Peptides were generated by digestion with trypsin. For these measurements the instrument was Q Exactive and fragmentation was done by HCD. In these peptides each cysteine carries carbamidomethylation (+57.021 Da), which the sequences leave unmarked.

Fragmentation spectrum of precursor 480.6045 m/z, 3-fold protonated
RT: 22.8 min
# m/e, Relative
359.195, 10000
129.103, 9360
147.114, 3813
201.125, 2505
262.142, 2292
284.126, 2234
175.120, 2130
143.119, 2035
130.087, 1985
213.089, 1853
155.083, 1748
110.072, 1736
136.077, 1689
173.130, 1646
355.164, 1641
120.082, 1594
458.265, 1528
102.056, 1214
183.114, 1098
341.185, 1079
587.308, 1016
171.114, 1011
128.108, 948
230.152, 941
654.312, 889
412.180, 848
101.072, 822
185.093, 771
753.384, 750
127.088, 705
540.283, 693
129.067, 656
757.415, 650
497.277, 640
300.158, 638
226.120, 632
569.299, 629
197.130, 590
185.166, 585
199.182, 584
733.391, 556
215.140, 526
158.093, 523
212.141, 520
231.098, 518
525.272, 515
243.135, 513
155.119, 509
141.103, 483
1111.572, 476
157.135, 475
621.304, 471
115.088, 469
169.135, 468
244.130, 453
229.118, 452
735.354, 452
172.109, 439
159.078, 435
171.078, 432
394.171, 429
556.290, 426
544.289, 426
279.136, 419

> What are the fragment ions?
102.056 E immonium, 129.103 y1-H2O, 130.087 y1-NH3, 147.114 y1, 173.130 a2, 183.114 b2-H2O, 201.125 b2, 244.130 y2-H2O, 262.142 y2, 284.126 internal-PGE, 300.158 internal-GIE, 341.185 y3-H2O, 355.164 internal-PGEA, 359.195 y3, 458.265 y4, 525.272 internal-PGEAGI, 556.290 y11^2, 569.299 y5-H2O, 587.308 y5, 757.415 y7, 1111.572 y11

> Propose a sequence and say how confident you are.
VTKPGEAGIEVPDK (99%)